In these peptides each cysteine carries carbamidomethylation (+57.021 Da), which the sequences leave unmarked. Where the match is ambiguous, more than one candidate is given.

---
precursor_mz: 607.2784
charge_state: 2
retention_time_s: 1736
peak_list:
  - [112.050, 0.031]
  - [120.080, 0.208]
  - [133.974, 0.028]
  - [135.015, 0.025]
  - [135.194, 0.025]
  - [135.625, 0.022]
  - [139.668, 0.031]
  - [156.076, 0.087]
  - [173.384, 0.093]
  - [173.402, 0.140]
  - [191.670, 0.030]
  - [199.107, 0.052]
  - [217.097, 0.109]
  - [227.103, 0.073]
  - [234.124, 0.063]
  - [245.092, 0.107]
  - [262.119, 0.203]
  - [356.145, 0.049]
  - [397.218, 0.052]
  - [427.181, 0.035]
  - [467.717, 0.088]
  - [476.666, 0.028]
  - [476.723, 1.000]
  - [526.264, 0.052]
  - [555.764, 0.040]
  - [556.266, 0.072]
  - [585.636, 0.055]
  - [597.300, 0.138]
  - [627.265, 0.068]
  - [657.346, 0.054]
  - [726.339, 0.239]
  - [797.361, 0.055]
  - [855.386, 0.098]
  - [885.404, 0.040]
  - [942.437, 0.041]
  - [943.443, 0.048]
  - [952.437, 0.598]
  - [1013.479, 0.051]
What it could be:
1. FNPEEAEAVAH: very strong, 99%
Elemental formula: C53H76N14O19
Precursor mass error: +0.9 ppm
Backbone bonds with an ion: 7 of 10
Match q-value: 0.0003
Organism: Ferrimicrobium acidiphilum
Neutral mass: 1212.542 Da
Termini: one end was not made by the enzyme
Residues whose order the peaks leave open: F1-N2, A8-A10
Marked peaks: 120.080 imm F, 156.076 y1, 199.107 internal-PE-CO, 227.103 internal-PE, 234.124 a2, 245.092 b2-NH3, 262.119 b2, 356.145 internal-PEE, 397.218 y4, 427.181 internal-PEEA, 467.717 y9-H2O²⁺, 476.723 y9²⁺, 526.264 y5, 597.300 y6, 627.265 internal-PEEAEA, 726.339 y7, 855.386 y8, 952.437 y9

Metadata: Source species: Ferrimicrobium acidiphilum DSM 19497. Cells lysed in 1% SDS with sonication, reduced with TCEP, alkylated with iodoacetamide, chloroform-methanol precipitated, trypsin digested, SepPak cleaned, basic reverse phase fractionated into 12 fractions; nano C18 LC on Orbitrap Fusion, DDA HCD. For digestion, trypsin was used. Mass spectrometer: Orbitrap Fusion. Fragmentation method: HCD.